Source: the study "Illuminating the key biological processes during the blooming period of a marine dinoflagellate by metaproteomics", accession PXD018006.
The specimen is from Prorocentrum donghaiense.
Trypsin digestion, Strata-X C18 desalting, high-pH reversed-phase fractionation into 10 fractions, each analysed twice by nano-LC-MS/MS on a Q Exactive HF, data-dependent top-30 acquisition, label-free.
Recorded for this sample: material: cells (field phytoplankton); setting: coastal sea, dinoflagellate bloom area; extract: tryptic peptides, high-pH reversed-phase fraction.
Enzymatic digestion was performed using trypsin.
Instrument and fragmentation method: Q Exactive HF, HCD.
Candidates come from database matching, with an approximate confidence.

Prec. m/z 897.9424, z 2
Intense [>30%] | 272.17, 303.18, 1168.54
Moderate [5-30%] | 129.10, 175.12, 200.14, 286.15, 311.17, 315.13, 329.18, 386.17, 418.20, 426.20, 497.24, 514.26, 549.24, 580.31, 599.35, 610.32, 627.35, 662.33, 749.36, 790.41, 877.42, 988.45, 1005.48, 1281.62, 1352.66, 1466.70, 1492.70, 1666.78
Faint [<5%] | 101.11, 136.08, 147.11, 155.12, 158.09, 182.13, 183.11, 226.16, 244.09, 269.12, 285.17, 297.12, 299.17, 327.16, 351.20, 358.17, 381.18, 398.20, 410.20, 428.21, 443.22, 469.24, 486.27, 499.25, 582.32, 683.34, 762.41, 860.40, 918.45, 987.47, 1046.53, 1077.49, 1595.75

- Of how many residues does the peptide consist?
  15 residues in total.

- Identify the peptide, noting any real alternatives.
  KAENALYQQSIMDQR (almost certain)

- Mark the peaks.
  {"101.11": "a1", "136.08": "imm(Y)", "158.09": "y1-NH3", "175.12": "y1", "182.13": "b2-H2O", "183.11": "b2-NH3", "200.14": "b2", "244.09": "internal-EN", "285.17": "y2-H2O", "286.15": "y2-NH3", "297.12": "internal-AEN-H2O", "299.17": "internal-NAL", "303.18": "y2", "311.17": "b3-H2O", "315.13": "internal-AEN", "329.18": "b3", "386.17": "internal-AENA", "418.20": "y3", "426.20": "b4-NH3", "428.21": "internal-ENAL", "443.22": "b4", "486.27": "a5", "497.24": "b5-NH3", "514.26": "b5", "549.24": "y4", "599.35": "a6", "610.32": "b6-NH3", "627.35": "b6", "662.33": "y5", "749.36": "y6", "762.41": "a7", "790.41": "b7", "860.40": "y7-NH3", "877.42": "y7", "987.47": "y8-H2O", "988.45": "y8-NH3", "1005.48": "y8", "1046.53": "b9", "1168.54": "y9", "1281.62": "y10", "1352.66": "y11", "1466.70": "y12", "1492.70": "b13", "1595.75": "y13", "1666.78": "y14"}

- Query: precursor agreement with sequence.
  Against the calculated m/z of 897.9438, the error is -1.6 ppm.

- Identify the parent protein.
  Cilia- and flagella-associated protein 157 (PCOR1329_LOCUS83667, A0ABN9Y9A2, Prorocentrum cordatum), residues 368 to 382.

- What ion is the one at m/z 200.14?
  Assignment for m/z 200.14: b2, i.e. the first 2 residues (KA), charge 1+.